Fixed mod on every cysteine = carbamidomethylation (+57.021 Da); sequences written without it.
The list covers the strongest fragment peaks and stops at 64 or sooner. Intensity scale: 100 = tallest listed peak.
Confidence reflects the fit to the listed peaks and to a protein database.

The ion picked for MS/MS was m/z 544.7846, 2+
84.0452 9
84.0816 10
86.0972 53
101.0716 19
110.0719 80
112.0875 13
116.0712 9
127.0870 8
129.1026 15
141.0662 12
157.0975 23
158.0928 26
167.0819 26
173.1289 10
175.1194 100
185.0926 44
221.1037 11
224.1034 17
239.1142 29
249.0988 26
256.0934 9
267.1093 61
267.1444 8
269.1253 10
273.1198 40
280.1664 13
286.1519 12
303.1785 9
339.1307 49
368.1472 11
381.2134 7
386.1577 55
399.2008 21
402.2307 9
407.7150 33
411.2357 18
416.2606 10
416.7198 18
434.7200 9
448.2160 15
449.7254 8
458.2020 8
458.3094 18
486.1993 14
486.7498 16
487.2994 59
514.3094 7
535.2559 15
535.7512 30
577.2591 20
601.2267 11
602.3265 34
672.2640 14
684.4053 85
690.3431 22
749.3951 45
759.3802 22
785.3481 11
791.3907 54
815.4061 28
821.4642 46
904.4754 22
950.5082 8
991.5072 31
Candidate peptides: {"PSITLESGER": "99%"}
Chemical formula: C45H77N13O18; Share of listed intensity explained: 31%; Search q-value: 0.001; Precursor neutral mass: 1087.555 Da; Residues whose order the peaks leave open: S7-E9
Fragment annotation: y1 = 175.1194, y7 = 791.3907, imm. L/I = 86.0972, b2 = 185.0926, y9 = 991.5072, y1-17 = 158.0928, b2-18 = 167.0819, a2 = 157.0975, y6 = 690.3431, y8 = 904.4754, y5 = 577.2591, y4 = 448.2160, b3-18 = 280.1664, imm. R-17 = 112.0875, y2-18 = 286.1519, imm. E-18 = 84.0452, b4-18 = 381.2134

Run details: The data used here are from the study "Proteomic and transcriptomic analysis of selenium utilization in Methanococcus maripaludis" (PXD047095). The sample under study is from Methanococcus maripaludis. Conditions of this sample: strain: JJ (DSM 2067); genome: CP026606; material: cells; medium: McSe medium. Proteolysis: trypsin. The instrument was Q Exactive, and the fragmentation method was HCD.